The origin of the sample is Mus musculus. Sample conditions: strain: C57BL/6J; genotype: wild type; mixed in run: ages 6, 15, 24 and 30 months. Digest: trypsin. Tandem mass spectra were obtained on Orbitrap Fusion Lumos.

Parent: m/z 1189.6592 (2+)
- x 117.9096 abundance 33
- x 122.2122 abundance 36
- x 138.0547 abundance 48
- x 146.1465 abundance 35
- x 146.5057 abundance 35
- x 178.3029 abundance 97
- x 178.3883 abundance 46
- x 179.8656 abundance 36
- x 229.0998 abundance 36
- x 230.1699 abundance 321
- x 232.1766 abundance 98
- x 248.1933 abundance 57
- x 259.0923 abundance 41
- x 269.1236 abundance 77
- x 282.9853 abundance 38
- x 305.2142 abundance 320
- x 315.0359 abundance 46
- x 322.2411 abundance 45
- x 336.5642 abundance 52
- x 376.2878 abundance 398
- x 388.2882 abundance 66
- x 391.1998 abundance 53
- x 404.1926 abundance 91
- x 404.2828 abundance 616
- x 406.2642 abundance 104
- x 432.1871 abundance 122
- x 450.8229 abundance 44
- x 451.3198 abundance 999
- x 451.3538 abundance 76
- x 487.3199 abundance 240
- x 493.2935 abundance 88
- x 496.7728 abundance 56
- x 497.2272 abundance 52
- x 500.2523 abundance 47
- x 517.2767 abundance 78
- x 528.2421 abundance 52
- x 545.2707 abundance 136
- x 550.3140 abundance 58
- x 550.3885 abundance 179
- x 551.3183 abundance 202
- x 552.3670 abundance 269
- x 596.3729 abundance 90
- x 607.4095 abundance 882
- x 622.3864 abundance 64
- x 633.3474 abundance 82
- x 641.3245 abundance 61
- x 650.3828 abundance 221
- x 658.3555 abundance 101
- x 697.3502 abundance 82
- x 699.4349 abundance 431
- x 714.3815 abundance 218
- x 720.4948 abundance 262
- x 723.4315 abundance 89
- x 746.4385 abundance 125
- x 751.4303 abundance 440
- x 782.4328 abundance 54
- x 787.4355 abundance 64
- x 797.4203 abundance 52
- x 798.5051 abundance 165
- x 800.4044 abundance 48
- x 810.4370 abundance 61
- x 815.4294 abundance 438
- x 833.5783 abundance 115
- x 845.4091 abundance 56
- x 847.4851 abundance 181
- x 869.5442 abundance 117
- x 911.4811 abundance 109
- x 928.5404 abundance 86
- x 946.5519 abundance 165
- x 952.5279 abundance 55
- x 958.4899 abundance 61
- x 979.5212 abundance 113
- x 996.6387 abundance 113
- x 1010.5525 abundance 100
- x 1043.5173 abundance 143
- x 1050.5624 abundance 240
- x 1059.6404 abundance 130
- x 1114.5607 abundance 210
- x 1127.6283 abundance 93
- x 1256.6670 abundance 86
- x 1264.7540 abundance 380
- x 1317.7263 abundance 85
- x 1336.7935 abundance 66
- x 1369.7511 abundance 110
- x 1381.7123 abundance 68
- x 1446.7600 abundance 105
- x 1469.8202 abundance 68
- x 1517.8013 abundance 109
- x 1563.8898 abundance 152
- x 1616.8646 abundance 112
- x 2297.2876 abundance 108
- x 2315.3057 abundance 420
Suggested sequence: (tmtpro)-VM(ox)YTPMAPGNYLIGVK(tmtpro) (99%)
Modified residues: a TMTpro tag on the N-terminus, oxidation on M2 and a TMTpro tag on K16
Molecular formula: C97[13C]14H178N20[15N]4O28S2
Error: +0.1 ppm
Matched intensity: 56%
Bonds covered: 12 of 15
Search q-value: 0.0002
Source protein: Filamin-B (Flnb, Q80X90)
Species: Mus musculus
Identified fragments: y1 451.3198 | y2 550.3885 | y3 607.4095 | y4 720.4948 | y5 833.5783 | y6 996.6387 | y9 1264.7540 | y12 1563.8898 | b1 404.2828 | b2 551.3183 | b3 714.3815 | b4 815.4294 | b6 1043.5173 | b7 1114.5607 | b2-CH4SO 487.3199 | b3-CH4SO 650.3828 | b4-CH4SO 751.4303 | b4-H2O 797.4203 | b6-CH4SO 979.5212 | b7-CH4SO 1050.5624 | a1 376.2878 | a4 787.4355 | PM internal 229.0998 | PGN internal 269.1236 | NYL internal 391.1998 | PGNY internal 432.1871 | PGNYL internal 545.2707 | PGNYLI internal 658.3555 | whole tag 305.2142